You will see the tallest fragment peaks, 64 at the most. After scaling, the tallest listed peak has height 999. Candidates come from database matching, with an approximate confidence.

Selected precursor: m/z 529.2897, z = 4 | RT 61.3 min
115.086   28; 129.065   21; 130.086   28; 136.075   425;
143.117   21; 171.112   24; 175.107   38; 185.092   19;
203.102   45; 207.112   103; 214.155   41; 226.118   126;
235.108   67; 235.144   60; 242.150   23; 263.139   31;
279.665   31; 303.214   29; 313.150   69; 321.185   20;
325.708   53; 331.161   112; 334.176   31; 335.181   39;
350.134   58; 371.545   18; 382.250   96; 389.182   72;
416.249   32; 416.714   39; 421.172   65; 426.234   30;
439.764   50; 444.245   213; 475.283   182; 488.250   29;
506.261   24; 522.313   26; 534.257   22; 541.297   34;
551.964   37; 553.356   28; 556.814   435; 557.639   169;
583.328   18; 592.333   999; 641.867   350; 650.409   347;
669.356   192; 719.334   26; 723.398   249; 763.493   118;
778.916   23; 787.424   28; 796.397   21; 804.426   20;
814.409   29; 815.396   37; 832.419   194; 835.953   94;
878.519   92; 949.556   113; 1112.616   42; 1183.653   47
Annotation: {"y1-NH3": 130.086, "Y immonium": 136.075, "int VA-CO": 143.117, "int VA": 171.112, "a2": 175.107, "b2-H2O": 185.092, "b2": 203.102, "int AY-CO": 207.112, "int QI-CO": 214.155, "int PQ": 226.118, "int AY": 235.108, "int YV-CO": 235.144, "int QI": 242.150, "int YV": 263.139, "y2": 303.214, "b3-H2O": 313.150, "y5²⁺": 325.708, "b3": 331.161, "int YVA": 334.176, "int YAD": 350.134, "y9³⁺": 371.545, "y6²⁺": 382.250, "int PQY": 389.182, "a4": 416.249, "int AYAD": 421.172, "b4-H2O": 426.234, "y7²⁺": 439.764, "b4": 444.245, "y8²⁺": 475.283, "int PQYV": 488.250, "b5": 541.297, "y4": 553.356, "y9²⁺": 556.814, "y14³⁺": 557.639, "y10-H2O²⁺": 583.328, "y10²⁺": 592.333, "y11²⁺": 641.867, "y5": 650.409, "b6": 669.356, "y12²⁺": 723.398, "y6": 763.493, "y13-NH3²⁺": 778.916, "y13²⁺": 787.424, "a7": 804.426, "b7-H2O": 814.409, "b7-NH3": 815.396, "b7": 832.419, "y14²⁺": 835.953, "y7": 878.519, "y8": 949.556, "y9": 1112.616, "y10": 1183.653}
Proposed sequence: TTQIPQYVAYADLPHLRK
Est. probability: 99%
Modified residues: none
Chemical formula: C97H152N26O27
Calculated monoisotopic mass: 2113.1320 Da
Backbone bonds with an ion: 14 of 17
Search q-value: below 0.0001

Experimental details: The study covers Yarrowia lipolytica and Rhodotorula toruloides. Conditions of this sample: strain: IFO0880; material: cells; method: label-free data-dependent acquisition, Orbitrap Fusion Lumos. Protein cleavage by trypsin. Fragmentation method: HCD.